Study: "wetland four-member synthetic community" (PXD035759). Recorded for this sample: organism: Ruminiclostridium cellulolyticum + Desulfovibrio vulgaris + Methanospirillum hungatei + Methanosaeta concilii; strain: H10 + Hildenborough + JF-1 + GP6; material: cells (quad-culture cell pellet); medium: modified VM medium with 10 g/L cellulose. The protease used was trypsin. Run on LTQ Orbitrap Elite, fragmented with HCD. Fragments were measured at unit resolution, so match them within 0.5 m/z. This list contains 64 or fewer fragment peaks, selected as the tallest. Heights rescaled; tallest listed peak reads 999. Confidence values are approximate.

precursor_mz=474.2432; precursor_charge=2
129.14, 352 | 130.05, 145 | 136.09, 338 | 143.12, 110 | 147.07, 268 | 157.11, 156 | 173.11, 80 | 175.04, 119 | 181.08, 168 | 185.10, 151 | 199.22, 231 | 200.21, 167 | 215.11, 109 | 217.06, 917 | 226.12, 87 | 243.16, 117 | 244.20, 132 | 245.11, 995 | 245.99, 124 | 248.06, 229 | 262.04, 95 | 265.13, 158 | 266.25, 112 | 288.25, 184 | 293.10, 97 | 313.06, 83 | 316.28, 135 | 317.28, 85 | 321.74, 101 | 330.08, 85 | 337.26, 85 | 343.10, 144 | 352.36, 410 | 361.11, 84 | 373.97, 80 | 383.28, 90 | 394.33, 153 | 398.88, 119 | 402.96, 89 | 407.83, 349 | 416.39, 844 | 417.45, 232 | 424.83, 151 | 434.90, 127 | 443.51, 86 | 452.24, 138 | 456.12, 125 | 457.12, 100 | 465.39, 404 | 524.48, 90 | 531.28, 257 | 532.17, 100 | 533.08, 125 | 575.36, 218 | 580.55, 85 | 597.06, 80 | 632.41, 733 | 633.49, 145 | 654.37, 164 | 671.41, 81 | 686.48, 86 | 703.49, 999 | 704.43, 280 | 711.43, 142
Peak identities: [(147.07, "y(1)+ +K"), (416.39, "y(3)+ +LR"), (531.28, "y(4)+ +D"), (632.41, "y(5)+ +T"), (703.49, "y(6)+ +A"), (352.36, "y(6)++"), (245.11, "b(2)+ +DE"), (316.28, "b(3)+ +A"), (129.14, "y(1)-H2O+"), (217.06, "a(2)+"), (288.25, "a(3)+"), (465.39, "precursor-H2O++"), (417.45, "y(3)+ M+1"), (633.49, "y(5)+ M+1"), (704.43, "y(6)+ M+1")]
Call: DEATDLRK 98%
Formula: C38H66N12O16; Theoretical neutral mass: 946.4720 Da; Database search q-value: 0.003; Source protein: Uncharacterized protein (Ccel_3336, B8I1J0); Position in protein: 296-303; Species: Ruminiclostridium cellulolyticum; Measured neutral mass: 946.472 Da